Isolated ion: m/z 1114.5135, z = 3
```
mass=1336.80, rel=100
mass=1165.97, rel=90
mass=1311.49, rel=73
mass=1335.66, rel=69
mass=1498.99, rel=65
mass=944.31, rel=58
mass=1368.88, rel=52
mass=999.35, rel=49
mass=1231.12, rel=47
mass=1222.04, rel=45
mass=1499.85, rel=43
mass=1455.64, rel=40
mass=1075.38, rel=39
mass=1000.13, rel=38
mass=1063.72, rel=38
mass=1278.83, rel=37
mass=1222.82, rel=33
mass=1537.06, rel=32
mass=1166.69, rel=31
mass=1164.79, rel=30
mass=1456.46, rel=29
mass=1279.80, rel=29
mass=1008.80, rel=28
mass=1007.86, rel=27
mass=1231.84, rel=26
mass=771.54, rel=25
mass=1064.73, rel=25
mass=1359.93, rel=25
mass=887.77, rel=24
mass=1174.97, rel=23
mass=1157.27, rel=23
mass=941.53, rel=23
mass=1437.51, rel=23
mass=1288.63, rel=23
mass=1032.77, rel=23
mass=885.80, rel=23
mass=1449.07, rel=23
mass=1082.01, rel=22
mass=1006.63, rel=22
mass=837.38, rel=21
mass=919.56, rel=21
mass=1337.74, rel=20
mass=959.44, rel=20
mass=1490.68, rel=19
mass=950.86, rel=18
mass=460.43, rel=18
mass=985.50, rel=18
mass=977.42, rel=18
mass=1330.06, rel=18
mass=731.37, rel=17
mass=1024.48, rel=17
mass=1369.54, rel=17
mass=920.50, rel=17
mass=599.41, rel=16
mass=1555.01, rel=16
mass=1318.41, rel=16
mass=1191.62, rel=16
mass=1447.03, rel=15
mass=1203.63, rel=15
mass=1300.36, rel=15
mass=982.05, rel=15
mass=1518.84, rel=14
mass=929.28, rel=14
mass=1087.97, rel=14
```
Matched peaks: nothing assigned
Assignment: no peptide assigned

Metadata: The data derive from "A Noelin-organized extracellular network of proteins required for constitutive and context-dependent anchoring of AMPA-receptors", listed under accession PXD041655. Species in the dataset: Mus musculus and Rattus norvegicus. Recorded for this sample: method: Orbitrap Elite, nanoLC-MS/MS, CID top-10, positive; genotype: Noelin-1/2/3 triple knockout; treatment: affinity purification with anti-GluA1-4 antibody mix. Peptides were produced with trypsin as the protease. The method of fragmentation was CID. Expect fragment mass errors of up to 0.5 m/z.